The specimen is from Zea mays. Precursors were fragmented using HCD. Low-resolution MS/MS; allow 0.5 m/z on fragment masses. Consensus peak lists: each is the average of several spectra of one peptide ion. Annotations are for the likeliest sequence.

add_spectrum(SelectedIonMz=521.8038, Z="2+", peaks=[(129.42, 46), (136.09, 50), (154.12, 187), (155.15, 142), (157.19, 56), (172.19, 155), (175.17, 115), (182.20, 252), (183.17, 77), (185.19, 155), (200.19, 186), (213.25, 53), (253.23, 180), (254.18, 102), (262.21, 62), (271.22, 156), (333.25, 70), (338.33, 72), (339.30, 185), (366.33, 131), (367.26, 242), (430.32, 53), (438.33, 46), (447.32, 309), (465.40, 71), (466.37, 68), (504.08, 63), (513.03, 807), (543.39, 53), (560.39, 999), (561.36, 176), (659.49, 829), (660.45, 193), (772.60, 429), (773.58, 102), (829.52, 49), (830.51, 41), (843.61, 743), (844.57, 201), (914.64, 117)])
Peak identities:
- 560.39: y5
- 659.49: y6
- 513.03: parent-H2O++
- 843.61: y8
- 772.60: y7
- 447.32: y4
- 182.20: b2-H2O
- 367.26: b4-NH3
- 844.57: y8 isotope
- 660.45: y6 isotope
- 200.19: b2
- 253.23: b3-H2O
- 561.36: y5 isotope
- 271.22: b3
- 172.19: a2
- 366.33: b4-H2O
- 914.64: y9
- 175.17: y1
- 773.58: y7 isotope
- 465.40: b5-H2O
- 333.25: y3
- 262.21: y2
- 157.19: y1-H2O
- 430.32: y4-NH3
- 543.39: y5-NH3
Proposed peptides:
#1 QAALVLNASR | high
Formula: C44H79N15O14
Calculated monoisotopic mass: 1041.5931 Da
Bonds covered: 9 of 9